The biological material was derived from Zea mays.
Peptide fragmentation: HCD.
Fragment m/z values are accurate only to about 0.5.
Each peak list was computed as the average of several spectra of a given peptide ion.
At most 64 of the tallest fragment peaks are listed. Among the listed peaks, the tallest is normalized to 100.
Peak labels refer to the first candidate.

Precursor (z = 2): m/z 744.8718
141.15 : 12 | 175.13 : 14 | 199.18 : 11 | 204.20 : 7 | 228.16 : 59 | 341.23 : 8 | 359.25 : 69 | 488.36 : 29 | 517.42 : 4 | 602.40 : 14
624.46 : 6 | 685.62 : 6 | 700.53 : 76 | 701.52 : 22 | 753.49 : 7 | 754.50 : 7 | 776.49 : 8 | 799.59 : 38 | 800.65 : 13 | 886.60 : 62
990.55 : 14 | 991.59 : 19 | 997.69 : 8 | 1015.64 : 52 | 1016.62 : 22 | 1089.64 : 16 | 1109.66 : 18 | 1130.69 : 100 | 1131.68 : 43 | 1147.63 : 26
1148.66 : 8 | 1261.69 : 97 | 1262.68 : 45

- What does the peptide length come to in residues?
  The peptide has 13 residues.

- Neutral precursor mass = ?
  Mass (neutral) 1487.729 Da, computed as (m/z − 1.00728) × 2.

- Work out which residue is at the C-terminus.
  That is arginine (R).

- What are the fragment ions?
  175.13: y1
488.36: y4
700.53: y6
799.59: y7
886.60: y8
1015.64: y9
1130.69: y10
1261.69: y11
228.16: b2
997.69: y9-H2O
341.23: b3-H2O
359.25: y3 or b3
701.52: y6 iso1
800.65: y7 iso1
1016.62: y9 iso1
1131.68: y10 iso1
1262.68: y11 iso1

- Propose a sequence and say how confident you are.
  NLMDESVVIESPR - 0.99

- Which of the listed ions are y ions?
  y1, y4, y6, y7, y8, y9, y10 and y11.

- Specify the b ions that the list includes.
  b2.